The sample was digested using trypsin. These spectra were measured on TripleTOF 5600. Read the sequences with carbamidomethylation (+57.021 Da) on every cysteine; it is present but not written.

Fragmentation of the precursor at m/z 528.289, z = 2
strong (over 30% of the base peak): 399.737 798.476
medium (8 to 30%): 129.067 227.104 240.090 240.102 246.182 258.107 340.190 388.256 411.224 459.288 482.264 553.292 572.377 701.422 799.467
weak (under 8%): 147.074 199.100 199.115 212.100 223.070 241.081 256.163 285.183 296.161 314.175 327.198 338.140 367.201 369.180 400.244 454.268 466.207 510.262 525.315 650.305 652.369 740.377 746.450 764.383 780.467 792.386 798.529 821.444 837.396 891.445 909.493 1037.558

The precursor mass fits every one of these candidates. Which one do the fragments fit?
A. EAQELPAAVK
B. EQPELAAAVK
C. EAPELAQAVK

Option B: EQPELAAAVK. Tally of matched b and y ions: 2 for A, 8 for B and 1 for C.

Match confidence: firm
Assigned peaks: 227.104 is int(PE), 240.102 is b2-H2O, 241.081 is b2-NH3, 246.182 is y2, 258.107 is b2, 338.140 is b3-NH3, 340.190 is int(PEL), 388.256 is y4, 399.737 is y8++, 411.224 is int(PELA), 459.288 is y5, 482.264 is int(PELAA), 572.377 is y6, 650.305 is b6-H2O, 701.422 is y7, 780.467 is y8-H2O, 792.386 is b8-H2O, 798.476 is y8, 891.445 is b9-H2O, 909.493 is y9-NH3